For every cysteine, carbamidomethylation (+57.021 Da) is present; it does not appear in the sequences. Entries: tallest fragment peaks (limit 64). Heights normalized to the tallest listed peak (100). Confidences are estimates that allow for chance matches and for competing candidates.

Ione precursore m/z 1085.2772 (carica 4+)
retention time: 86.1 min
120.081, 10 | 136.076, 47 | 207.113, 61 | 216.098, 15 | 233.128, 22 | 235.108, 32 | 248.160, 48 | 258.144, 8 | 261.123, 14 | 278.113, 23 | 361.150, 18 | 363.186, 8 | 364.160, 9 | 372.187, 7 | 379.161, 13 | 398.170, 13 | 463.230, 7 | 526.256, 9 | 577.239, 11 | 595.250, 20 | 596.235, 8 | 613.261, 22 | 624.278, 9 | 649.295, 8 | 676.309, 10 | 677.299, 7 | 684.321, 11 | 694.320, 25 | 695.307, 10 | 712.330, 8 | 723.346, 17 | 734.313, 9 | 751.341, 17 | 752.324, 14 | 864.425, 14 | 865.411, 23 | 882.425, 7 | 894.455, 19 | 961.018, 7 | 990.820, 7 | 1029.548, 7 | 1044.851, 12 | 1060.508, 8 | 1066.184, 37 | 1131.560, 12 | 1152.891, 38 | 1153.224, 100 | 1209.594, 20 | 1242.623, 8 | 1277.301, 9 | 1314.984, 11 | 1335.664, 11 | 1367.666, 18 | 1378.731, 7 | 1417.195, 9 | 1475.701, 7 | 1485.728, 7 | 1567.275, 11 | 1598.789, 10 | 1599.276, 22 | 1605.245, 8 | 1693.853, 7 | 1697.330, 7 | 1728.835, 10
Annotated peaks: 248.16 y2; 363.19 y3; 526.26 y4; 684.32 y6; 894.46 y8; 1378.73 y12; 1693.85 y14; 1367.67 y23++; 1417.20 y24++; 1485.73 y25++; 990.82 y25+++; 1598.79 y27++; 1066.18 y27+++; 1728.84 y29++; 1152.89 y29+++; 1209.59 y31+++; 1242.62 y32+++; 235.11 b2; 398.17 b3; 613.26 b5; 712.33 b6; 882.43 b8; 1335.66 y23-CH4SO++; 595.25 b5-H2O; 596.24 b5-NH3; 694.32 b6-H2O; 695.31 b6-NH3; 751.34 b7-H2O; 752.32 b7-NH3; 864.43 b8-H2O; 865.41 b8-NH3; 207.11 a2; 216.10 internal NT; 233.13 internal PY-CO; 258.14 internal TVG; 261.12 internal PY; 278.11 internal YN; 361.15 internal YNT-H2O; 364.16 internal PEH; 372.19 internal NTVG; 379.16 internal YNT; 463.23 internal PEHV; 624.28 internal PYPEH; 723.35 internal PYPEHV; 120.08 immonium F; 136.08 immonium Y; 1153.22 y29+++ iso1
Candidate: SFYNTVGIPYPEHVGM(ox)SEEQHLLWETNRLPLSAYDTK
How sure: fairly high
Modified residues: oxidation on M16
Elemental formula: C196H289N49O61S
Calculated mass: 4337.0739 Da
Backbone bonds with an ion: 16 of 36
Source protein: Dolichyl-diphosphooligosaccharide--protein glycosyltransferase subunit 1 (OST1, P41543)
Residues: 135-171
Species: Saccharomyces cerevisiae

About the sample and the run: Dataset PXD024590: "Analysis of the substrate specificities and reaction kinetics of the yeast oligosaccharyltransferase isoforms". Sample origin: Saccharomyces cerevisiae. Immunopurified OST complexes (Ost4-1D4 tag) digested by FASP with trypsin; for site occupancy, peptides deglycosylated with EndoH; C18 ZipTip desalting; nanoLC C18 on Q Exactive, HCD data-dependent MS/MS (400–2000 m/z for occupancy, 800–2000 m/z for glycoprofiling). Recorded for this sample: strain: BY4742 derivative; material: purified oligosaccharyltransferase complex; genotype: OST3 complex only (ost6 deletion, OST3 overexpression, OST4-1D4 tag); extract: tryptic peptides, EndoH deglycosylated. Protease for the digest: trypsin. Instrument: Q Exactive (fragmentation by HCD).